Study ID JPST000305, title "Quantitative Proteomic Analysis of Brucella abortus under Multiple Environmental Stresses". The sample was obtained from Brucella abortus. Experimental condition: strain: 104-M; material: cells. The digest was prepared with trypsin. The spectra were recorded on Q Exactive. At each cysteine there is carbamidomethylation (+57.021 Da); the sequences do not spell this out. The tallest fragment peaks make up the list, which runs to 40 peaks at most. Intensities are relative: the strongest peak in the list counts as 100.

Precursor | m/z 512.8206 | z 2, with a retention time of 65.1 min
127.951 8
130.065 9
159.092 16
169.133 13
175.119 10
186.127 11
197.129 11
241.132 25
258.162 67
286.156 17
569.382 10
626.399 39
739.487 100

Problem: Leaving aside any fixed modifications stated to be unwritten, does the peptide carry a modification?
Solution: Modifications to report: none.

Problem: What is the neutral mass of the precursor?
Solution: By the relation M = (m/z − 1.00728) × 2, M is 1023.627 Da.

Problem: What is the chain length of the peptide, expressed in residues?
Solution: Peptide length = 9 residues.

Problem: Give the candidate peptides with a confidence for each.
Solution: WVIGPLLAR (prob. 0.99)

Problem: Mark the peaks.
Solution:
- immonium W, 159.09
- y1, 175.12
- a2, 258.16
- b2, 286.16
- y5, 569.38
- y6, 626.40
- y7, 739.49

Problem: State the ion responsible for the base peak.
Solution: The peak at m/z 739.487 comes from y7, that is, the last 7 residues (IGPLLAR), charge 1+.